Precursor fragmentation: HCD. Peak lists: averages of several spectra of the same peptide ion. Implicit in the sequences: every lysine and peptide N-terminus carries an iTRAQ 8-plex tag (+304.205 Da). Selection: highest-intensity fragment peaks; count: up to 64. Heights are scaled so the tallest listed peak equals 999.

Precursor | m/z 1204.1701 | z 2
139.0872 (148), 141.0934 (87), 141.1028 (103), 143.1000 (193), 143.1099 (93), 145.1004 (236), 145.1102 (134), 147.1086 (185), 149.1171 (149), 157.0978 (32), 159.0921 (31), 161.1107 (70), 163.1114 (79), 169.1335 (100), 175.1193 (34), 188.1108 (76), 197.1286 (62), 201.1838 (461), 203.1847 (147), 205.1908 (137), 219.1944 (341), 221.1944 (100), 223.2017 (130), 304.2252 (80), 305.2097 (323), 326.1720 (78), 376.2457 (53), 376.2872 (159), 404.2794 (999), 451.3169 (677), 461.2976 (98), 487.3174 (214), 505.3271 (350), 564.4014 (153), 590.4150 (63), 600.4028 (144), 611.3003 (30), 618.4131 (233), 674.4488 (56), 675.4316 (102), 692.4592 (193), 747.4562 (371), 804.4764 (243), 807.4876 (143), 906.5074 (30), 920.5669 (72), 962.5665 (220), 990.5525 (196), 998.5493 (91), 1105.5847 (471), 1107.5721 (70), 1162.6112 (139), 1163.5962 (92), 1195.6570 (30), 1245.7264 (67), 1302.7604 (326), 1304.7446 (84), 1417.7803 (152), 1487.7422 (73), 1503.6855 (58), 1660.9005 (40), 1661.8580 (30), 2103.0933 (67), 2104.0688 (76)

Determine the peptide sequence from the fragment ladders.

In neutral form, the 2+ precursor at m/z 1204.1701 has a mass of 2406.326 Da.

The y series goes from the C-terminus, and its starting value is water plus a proton (19.018):
y1 451.3169: +432.2991 = K(+304.21)
y2 564.4014: +113.0845 = L/I
y3 692.4592: +128.0578 = Q
y4 807.4876: +115.0284 = D
y5 920.5669: +113.0793 = L/I
y? 1245.7264: +325.1595 = an unread stretch
y? 1302.7604: +57.0340 = G
y? 1417.7803: +115.0199 = maybe D
y? 1660.9005: +243.1202 = a gap that fits G + W, or R + S (order open)
From the end of the y ladder to the whole peptide (MH+): 746.43 = an unread stretch

The b series is read from the N-terminus and starts from a proton (1.007):
b1 404.2794: +403.2721 = V with the terminal +304.21
b2 505.3271: +101.0477 = T
b3 618.4131: +113.0860 = L/I
b4 747.4562: +129.0431 = E
b5 804.4764: +57.0202 = G
b6 990.5525: +186.0761 = W
b7 1105.5847: +115.0322 = maybe D
b8 1162.6112: +57.0265 = G

These singly charged ions give only part of the sequence: VTLEGW<gap 115.0322>G<gap 325.1595>LDQLK. I and L are not distinguished.

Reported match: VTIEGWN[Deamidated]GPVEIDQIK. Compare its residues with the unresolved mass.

The gap of 115.0322 is N[Deamidated], calculated 115.027.
The gap of 325.1595 is PVE, calculated 325.164.
Whole peptide: calculated 2406.326 Da, measured 2406.326.

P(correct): 0.99
Annotation:
b1: 404.2794
y1: 451.3169
b7: 1105.5847
b4: 747.4562
b2: 505.3271
y9: 1302.7604
tag ion: 305.2097
b5: 804.4764
b3: 618.4131
a6: 962.5665
b2-H2O: 487.3174
b6: 990.5525
y3: 692.4592
a1: 376.2872
y2: 564.4014
y10: 1417.7803
b3-H2O: 600.4028
y4: 807.4876
b8: 1162.6112
y3-NH3: 675.4316
internal PV-CO: 169.1335
b8 M+1: 1163.5962
internal PVE: 326.1720
y5: 920.5669
y8: 1245.7264
a3: 590.4150
internal PV: 197.1286
y3-H2O: 674.4488
y12: 1660.9005
imm(W): 159.0921
precursor-NH3^2: 1195.6570